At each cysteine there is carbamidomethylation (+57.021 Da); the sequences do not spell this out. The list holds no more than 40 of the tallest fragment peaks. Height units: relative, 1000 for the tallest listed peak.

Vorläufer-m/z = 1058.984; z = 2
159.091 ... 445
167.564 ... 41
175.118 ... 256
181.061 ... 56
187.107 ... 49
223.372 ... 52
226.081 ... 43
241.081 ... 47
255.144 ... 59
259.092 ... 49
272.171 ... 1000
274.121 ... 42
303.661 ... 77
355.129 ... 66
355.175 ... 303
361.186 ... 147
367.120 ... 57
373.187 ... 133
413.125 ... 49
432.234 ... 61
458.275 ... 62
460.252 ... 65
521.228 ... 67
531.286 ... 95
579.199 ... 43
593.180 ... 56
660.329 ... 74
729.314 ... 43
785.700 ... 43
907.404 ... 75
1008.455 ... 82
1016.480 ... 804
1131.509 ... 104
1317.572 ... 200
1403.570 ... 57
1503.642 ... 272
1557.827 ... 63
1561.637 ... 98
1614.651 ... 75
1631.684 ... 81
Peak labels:
159.091	immonium W
175.118	y1
187.107	b2
274.121	internal SW
355.175	b3-H2O
361.186	y3
373.187	b3
460.252	y4
531.286	y5
660.329	y6
1016.480	y9
1131.509	y10
1317.572	y12
1503.642	y14
1614.651	y15-NH3
1631.684	y15
Best match: VSWIQGEGEDPCVEAVGER
How sure: 99%
Runners-up: none in contention
Modifications: only the fixed ones
Calculated mass: 2115.9531 Da
Cleavages seen: 12 of 18
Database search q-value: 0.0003
Protein: Chondroitin sulfate glucuronyltransferase (CHPF2, Q9P2E5)
Organism: Homo sapiens
Observed mass: 2115.953 Da

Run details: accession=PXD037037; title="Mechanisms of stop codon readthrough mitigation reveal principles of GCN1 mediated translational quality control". The study's record names Caenorhabditis elegans and Homo sapiens. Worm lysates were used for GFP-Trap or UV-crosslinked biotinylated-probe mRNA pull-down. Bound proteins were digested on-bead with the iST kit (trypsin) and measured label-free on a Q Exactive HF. The protease here was trypsin. Instrument: Q Exactive HF; fragmentation: HCD.